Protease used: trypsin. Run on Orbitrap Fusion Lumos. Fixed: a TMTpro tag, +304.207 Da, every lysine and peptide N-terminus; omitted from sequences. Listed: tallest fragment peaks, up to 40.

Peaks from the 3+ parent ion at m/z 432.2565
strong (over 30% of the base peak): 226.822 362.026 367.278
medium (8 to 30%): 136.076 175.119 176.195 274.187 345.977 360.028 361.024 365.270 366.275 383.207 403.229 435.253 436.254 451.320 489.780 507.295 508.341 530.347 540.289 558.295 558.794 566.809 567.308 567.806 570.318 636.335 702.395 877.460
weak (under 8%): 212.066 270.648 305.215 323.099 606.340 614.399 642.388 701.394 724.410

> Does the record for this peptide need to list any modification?
Yes. Modification entry: oxidation on H2.

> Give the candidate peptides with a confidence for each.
{"IH(ox)AIHEVR": "90%"}

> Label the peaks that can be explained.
[(175.119, "y1"), (270.648, "y4^2"), (274.187, "y2"), (305.215, "whole tag"), (403.229, "y3"), (540.289, "y4"), (614.399, "a3"), (642.388, "b3"), (724.410, "y6"), (877.460, "y7")]